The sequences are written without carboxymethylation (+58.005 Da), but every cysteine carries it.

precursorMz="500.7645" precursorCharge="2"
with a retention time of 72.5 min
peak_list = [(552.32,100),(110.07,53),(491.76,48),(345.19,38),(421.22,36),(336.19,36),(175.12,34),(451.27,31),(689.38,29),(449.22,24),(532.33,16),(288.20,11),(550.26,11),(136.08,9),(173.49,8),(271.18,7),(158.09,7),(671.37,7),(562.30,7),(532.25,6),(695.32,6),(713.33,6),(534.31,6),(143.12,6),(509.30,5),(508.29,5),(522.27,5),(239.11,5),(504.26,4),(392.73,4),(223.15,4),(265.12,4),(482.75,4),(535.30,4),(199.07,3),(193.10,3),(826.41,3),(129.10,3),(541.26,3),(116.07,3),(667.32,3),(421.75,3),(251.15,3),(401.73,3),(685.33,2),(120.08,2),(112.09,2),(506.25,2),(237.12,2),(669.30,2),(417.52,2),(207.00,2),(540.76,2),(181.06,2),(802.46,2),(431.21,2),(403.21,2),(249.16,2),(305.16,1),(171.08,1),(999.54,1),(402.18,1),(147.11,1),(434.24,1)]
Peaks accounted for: 552.32 -> y4; 110.07 -> Imm-H; 491.76 -> prec-H2O++; 345.19 -> y5++; 421.22 -> a4; 336.19 -> y5-H2O++; 175.12 -> y1; 451.27 -> y3; 689.38 -> y5; 449.22 -> b4; 288.20 -> y2; 550.26 -> b5; 136.08 -> Imm-Y; 271.18 -> y2-NH3; 158.09 -> y1-NH3; 671.37 -> y5-H2O; 532.25 -> b5-H2O; 695.32 -> b6-H2O; 713.33 -> b6; 534.31 -> y4-H2O; 239.11 -> internal HT; 392.73 -> y6-H2O++; 223.15 -> internal LH-CO; 265.12 -> internal TY; 199.07 -> b2; 826.41 -> b7; 251.15 -> internal LH; 401.73 -> y6++; 685.33 -> a6; 112.09 -> Imm-R-NH3; 237.12 -> internal TY-CO; 181.06 -> b2-H2O; 802.46 -> y6; 431.21 -> b4-H2O; 171.08 -> a2; 402.18 -> internal HTY; 434.24 -> y3-NH3
Suggested sequence: (-17.03)-QSLHTYLR
How sure: 99%
Molecular formula: C45H69N13O13; Matched intensity: 85%; Protein: Nucleolar protein 56 (NOP56, O00567); Protein positions: 279-286; Species: Homo sapiens; Measured neutral mass: 999.514 Da; Stretches of unproven order: Q1-S2

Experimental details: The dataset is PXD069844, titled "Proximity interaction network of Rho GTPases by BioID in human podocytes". Taxon: Homo sapiens. Sample details: material: immortalized podocytes, streptavidin pulldown. The protease here was trypsin. Mass spectrometer: Orbitrap Fusion.